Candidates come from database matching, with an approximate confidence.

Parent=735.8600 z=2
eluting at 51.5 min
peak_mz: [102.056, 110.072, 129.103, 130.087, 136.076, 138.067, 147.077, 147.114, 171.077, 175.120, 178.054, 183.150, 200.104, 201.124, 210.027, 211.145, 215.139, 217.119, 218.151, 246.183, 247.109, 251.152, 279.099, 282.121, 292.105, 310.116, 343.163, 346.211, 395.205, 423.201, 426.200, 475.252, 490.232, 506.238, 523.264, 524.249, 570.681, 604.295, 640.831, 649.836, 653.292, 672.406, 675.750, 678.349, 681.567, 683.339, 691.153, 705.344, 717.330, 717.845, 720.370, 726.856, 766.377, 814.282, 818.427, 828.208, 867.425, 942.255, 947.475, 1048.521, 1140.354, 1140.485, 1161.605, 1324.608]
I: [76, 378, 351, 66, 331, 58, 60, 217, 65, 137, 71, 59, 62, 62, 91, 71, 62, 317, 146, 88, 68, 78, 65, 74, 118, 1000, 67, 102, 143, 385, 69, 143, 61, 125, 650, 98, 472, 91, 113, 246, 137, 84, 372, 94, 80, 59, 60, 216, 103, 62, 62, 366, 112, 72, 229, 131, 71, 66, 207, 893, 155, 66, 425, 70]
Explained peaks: 147.114 [y1], 218.151 [y2], 346.211 [y3], 475.252 [y4], 604.295 [y5], 705.344 [y6], 818.427 [y7], 947.475 [y8], 1048.521 [y9], 1161.605 [y10], 649.836 [y11^2], 678.349 [y12^2], 310.116 [b3], 423.201 [b4], 524.249 [b5], 653.292 [b6], 766.377 [b7], 867.425 [b8], 1324.608 [b12], 129.103 [y1-18], 130.087 [y1-17], 201.124 [y2-17], 640.831 [y11-18^2], 292.105 [b3-18], 506.238 [b5-18], 282.121 [a3], 395.205 [a4], 726.856 [p-18^2], 200.104 [internal QA], 215.139 [internal LT], 251.152 [internal HL], 102.056 [immonium E], 110.072 [immonium H]
Candidate peptides: {"DGHLTELTEEQAK": 0.99}
PTMs: none
Calculated mass: 1469.6998 Da
Precursor error: +3.8 ppm
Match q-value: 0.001
Observed mass: 1469.705 Da
Order not fixed by the main ion series: none

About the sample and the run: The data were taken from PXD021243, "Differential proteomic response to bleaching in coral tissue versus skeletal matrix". Conditions of this sample: organism: Montipora capitata; material: skeletal matrix; treatment: non-bleached. The proteins underwent trypsin digestion. Fragmentation by HCD; spectra measured on Q Exactive.